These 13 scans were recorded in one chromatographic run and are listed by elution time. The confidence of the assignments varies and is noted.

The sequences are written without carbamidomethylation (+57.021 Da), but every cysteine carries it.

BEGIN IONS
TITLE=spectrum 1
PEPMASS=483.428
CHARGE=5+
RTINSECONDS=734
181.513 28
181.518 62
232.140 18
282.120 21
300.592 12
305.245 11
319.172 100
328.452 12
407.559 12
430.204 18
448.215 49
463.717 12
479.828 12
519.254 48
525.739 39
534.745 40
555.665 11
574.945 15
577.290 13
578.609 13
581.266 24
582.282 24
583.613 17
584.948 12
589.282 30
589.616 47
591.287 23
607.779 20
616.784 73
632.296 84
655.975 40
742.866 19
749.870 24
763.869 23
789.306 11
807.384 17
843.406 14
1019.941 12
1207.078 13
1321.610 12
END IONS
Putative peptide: SGHSGSARPGSSLAGRQDGEAESGR (90%)
Matched peaks: y2 = 232.140; y3 = 319.172; y4 = 448.215; y5 = 519.254; y11 2+ = 581.266; y12 2+ = 616.784; b3 = 282.120; b12 2+ = 534.745; b13 2+ = 591.287; b19 3+ = 589.282; b20 3+ = 632.296; b21 3+ = 655.975; y4-H2O = 430.204; y12-H2O 2+ = 607.779; b12-H2O 2+ = 525.739; b13-H2O 2+ = 582.282; precursor-H2O 5+ = 479.828; b19 3+ isotope = 589.616

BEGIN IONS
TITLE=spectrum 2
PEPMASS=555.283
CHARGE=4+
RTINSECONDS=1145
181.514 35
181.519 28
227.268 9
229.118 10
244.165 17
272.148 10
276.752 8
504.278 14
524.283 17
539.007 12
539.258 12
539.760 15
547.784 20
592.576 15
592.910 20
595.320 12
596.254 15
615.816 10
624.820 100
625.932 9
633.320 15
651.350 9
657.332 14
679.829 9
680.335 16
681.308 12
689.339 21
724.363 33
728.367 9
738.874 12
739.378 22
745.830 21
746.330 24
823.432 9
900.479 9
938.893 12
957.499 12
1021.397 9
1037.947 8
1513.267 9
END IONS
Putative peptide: EAGKGVAEVEPGHGGPLEGQTAK (90%)
Matched peaks: y5 = 504.278; y6 = 633.320; y9 = 900.479; y10 = 957.499; y11 2+ = 547.784; y13 2+ = 624.820; y14 2+ = 689.339; y15 2+ = 738.874; y13-H2O 2+ = 615.816; y14-H2O 2+ = 680.335; b6-H2O = 524.283; b7-H2O = 595.320; b8-H2O = 724.363; b9-H2O = 823.432; EV internal = 229.118

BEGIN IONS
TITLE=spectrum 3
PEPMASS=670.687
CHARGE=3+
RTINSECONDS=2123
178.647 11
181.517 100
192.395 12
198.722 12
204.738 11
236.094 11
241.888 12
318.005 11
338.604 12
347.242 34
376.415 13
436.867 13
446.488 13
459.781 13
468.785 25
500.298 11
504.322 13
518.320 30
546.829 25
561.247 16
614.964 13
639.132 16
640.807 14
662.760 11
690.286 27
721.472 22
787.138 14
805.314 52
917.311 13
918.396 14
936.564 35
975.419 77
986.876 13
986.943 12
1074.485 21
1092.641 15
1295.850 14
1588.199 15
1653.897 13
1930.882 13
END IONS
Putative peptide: LLRQPISQVGLDEECPR (90%)
Matched peaks: y4 = 561.247; y5 = 690.286; y6 = 805.314; y7 = 918.396; y8 = 975.419; y9 = 1074.485; b6 = 721.472; b8 = 936.564; b8 2+ = 468.785; b9 2+ = 518.320; b10 = 1092.641; b10 2+ = 546.829; b8-H2O 2+ = 459.781

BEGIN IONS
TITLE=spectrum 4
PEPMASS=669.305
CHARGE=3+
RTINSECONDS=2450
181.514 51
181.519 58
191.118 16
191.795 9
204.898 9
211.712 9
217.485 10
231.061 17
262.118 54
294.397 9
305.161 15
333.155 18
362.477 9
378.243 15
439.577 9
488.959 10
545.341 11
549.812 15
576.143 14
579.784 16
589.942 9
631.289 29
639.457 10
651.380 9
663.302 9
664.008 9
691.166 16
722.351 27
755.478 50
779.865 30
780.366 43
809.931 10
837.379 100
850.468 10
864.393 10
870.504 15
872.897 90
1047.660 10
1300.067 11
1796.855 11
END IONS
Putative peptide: GGFADDDDDDIDPIKAAQK (90%)
Matched peaks: y5 = 545.341; y7 = 755.478; y7 2+ = 378.243; y8 = 870.504; y10 2+ = 549.812; y13 2+ = 722.351; y14 2+ = 779.865; y15 2+ = 837.379; y16 2+ = 872.897; y17 3+ = 631.289; b3 = 262.118; b4 = 333.155; a4 = 305.161; precursor-H2O 3+ = 663.302; DD internal = 231.061; y14 2+ isotope = 780.366

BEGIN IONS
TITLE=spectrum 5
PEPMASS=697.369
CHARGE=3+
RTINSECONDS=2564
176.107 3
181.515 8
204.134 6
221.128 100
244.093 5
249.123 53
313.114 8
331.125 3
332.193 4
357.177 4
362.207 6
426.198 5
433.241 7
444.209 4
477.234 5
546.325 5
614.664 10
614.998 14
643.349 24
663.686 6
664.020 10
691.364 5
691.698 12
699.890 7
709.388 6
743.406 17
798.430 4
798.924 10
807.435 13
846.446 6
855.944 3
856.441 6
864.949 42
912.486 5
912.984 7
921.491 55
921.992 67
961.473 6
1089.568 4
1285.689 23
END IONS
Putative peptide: TFLDQSLPVKDHYLTQGK (99%)
Matched peaks: y2 = 204.134; y3 = 332.193; y4 = 433.241; y5 = 546.325; y6 = 709.388; y7 = 846.446; y8 = 961.473; y9 = 1089.568; y11 = 1285.689; y11 2+ = 643.349; y12 2+ = 699.890; y13 2+ = 743.406; y14 2+ = 807.435; y15 2+ = 864.949; y16 2+ = 921.491; y16 3+ = 614.664; y17 3+ = 663.686; b2 = 249.123; b3 = 362.207; b4 = 477.234; b12 2+ = 691.364; y14-H2O 2+ = 798.430; y14-NH3 2+ = 798.924; y15-H2O 2+ = 855.944; y15-NH3 2+ = 856.441; y16-H2O 2+ = 912.486; y16-NH3 2+ = 912.984; a2 = 221.128; precursor-NH3 3+ = 691.698; DQ internal = 244.093; DQS-H2O internal = 313.114; DQS internal = 331.125; LDQ internal = 357.177; LDQS internal = 444.209; y16 3+ isotope = 614.998; y17 3+ isotope = 664.020; y16 2+ isotope = 921.992

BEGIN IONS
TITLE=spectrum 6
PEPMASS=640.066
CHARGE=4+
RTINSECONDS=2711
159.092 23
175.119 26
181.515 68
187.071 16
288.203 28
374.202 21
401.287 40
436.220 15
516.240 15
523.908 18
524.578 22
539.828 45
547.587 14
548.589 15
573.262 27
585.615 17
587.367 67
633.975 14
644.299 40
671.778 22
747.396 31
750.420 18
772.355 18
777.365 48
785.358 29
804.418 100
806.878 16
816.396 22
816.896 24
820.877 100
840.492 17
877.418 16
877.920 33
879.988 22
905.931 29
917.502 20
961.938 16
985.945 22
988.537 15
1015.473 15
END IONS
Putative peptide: VKIGTHSGTFHCDEALGCWLLR (90%)
Matched peaks: y1 = 175.119; y2 = 288.203; y3 = 401.287; y4 = 587.367; y5 = 747.396; y5 2+ = 374.202; y6 = 804.418; y7 = 917.502; y8 = 988.537; y20 3+ = 777.365; b14 2+ = 785.358; b14 3+ = 523.908; b15 2+ = 820.877; b15 3+ = 547.587; b16 2+ = 877.418; b17 2+ = 905.931; b18 2+ = 985.945; W immonium = 159.092

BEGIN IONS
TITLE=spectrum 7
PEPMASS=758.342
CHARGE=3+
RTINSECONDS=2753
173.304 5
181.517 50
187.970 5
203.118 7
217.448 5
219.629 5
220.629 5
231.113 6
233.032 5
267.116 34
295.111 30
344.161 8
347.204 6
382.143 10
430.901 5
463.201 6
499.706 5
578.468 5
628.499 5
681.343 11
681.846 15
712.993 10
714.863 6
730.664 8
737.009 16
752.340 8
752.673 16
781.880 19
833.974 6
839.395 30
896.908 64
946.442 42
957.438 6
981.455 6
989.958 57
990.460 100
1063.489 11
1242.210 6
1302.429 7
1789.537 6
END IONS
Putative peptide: M(ox)FSVDDSNPALSDRSPESFR (90%)
Matched peaks: y12 2+ = 681.343; y14 2+ = 781.880; y15 2+ = 839.395; y16 2+ = 896.908; y17 2+ = 946.442; y18 2+ = 989.958; y19 2+ = 1063.489; b2 = 295.111; b3 = 382.143; b2-CH4SO = 231.113; b4-H2O = 463.201; a2 = 267.116; precursor-CH4SO 3+ = 737.009; precursor-H2O 3+ = 752.340; precursor-NH3 3+ = 752.673; y12 2+ isotope = 681.846; y18 2+ isotope = 990.460

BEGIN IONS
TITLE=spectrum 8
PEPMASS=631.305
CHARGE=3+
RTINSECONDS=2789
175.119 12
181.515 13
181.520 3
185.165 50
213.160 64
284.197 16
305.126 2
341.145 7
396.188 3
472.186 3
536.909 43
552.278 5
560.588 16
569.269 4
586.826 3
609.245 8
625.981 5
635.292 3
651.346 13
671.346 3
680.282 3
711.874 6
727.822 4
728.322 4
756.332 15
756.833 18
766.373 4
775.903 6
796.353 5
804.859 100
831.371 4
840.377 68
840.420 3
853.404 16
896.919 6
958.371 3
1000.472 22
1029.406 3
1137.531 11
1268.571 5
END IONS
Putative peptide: VLAPGGEMHFSDVYVDR (99%)
Matched peaks: y1 = 175.119; y4 = 552.278; y5 = 651.346; y6 = 766.373; y7 = 853.404; y8 = 1000.472; y9 = 1137.531; y9 2+ = 569.269; y10 = 1268.571; y12 2+ = 727.822; y13 2+ = 756.332; y14 2+ = 804.859; y14 3+ = 536.909; y15 2+ = 840.377; y15 3+ = 560.588; y16 2+ = 896.919; b2 = 213.160; b3 = 284.197; y14-NH3 2+ = 796.353; y15-H2O 2+ = 831.371; a2 = 185.165; PGGE internal = 341.145; PGGEM internal = 472.186; PGGEMH internal = 609.245; y12 2+ isotope = 728.322; y13 2+ isotope = 756.833

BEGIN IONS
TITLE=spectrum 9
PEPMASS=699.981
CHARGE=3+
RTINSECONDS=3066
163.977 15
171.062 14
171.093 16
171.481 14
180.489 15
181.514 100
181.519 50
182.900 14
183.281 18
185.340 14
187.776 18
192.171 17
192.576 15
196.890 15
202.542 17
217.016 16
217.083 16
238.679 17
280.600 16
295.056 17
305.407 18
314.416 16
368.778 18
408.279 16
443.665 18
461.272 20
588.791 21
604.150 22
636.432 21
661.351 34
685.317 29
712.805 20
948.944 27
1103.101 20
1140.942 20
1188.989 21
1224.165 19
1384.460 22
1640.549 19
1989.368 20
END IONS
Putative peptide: SDPNSAIFMEDTEAEVNTK (60%) / another sequence or form (40%)
Matched peaks: y4 = 461.272; y6 = 661.351; b7 = 685.317

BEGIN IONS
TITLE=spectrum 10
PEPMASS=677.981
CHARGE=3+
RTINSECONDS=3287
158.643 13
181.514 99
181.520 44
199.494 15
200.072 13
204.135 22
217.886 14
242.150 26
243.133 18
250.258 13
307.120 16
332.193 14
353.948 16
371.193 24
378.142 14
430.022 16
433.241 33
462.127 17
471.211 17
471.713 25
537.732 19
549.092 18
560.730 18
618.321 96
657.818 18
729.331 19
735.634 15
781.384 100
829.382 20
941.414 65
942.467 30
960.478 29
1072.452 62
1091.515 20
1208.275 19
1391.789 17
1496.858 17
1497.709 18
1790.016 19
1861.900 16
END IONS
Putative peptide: GALEGFNGTIMCYGQTGAGK (99%)
Matched peaks: y2 = 204.135; y4 = 332.193; y5 = 433.241; y7 = 618.321; y8 = 781.384; y9 = 941.414; y9 2+ = 471.211; y10 = 1072.452; y14 2+ = 729.331; b3 = 242.150; b4 = 371.193; b10 = 960.478; b11 = 1091.515; b9-H2O = 829.382; b10-H2O = 942.467; LE internal = 243.133

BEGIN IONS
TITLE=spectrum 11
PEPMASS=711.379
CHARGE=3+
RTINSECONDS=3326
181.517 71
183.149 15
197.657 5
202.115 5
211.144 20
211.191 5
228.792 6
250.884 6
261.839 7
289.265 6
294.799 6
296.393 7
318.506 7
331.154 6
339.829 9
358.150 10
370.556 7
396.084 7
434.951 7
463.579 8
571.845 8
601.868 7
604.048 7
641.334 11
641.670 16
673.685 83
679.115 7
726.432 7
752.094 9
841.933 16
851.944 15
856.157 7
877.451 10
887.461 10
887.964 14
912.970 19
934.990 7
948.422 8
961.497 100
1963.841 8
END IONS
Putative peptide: LPPAAAGSAQDRFSFLGTIGR (60%) / another sequence or form (40%)
Matched peaks: y16 2+ = 841.933; y17 2+ = 877.451; y18 2+ = 912.970; y19 2+ = 961.497; y19 3+ = 641.334; y20 3+ = 673.685; b2 = 211.144; a2 = 183.149; y19 3+ isotope = 641.670

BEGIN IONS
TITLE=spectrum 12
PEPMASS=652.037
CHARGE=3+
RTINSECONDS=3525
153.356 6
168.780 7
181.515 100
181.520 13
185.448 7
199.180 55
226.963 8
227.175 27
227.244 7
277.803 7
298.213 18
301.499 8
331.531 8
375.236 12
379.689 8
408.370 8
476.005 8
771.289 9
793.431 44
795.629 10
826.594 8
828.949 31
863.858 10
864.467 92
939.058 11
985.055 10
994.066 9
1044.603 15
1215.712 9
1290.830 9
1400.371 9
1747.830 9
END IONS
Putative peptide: LLAAGQGEAVVKEVVDISR (90%)
Matched peaks: y3 = 375.236; y9 = 1044.603; y15 2+ = 793.431; y16 2+ = 828.949; y17 2+ = 864.467; b2 = 227.175; b3 = 298.213; a2 = 199.180

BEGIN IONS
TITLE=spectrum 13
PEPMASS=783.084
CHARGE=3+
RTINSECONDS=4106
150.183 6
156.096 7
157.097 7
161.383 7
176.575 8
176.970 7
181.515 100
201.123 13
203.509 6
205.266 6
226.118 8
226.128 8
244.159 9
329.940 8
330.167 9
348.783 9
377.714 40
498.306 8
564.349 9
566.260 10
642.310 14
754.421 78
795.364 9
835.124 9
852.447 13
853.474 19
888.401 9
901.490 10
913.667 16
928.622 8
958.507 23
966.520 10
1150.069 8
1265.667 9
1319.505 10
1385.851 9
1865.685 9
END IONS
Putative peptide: SLESPQPLGGPGLGVGFPGVTPQR (90%)
Matched peaks: y7 = 754.421; y7 2+ = 377.714; y8 = 901.490; y9 = 958.507; y18 2+ = 853.474; b2 = 201.123; b3 = 330.167; b6 = 642.310; b8 = 852.447; GV internal = 157.097; PQ internal = 226.118

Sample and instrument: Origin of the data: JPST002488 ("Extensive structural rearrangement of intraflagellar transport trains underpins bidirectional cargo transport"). The biological source of the sample is Chlamydomonas reinhardtii. Conditions of this sample: strain: CC-4422 (dhc1b-3, mt+); genotype: dhc1b-3 temperature-sensitive dynein-2 heavy chain mutant; material: cilia; treatment: 34 °C for 10 hours, in situ DSSO cross-linking; medium: Tris-acetate-phosphate (TAP); extract: DSSO cross-linked peptides, size exclusion chromatography fraction; fraction: SEC C4. Digest: trypsin. Which instrument? Orbitrap Eclipse.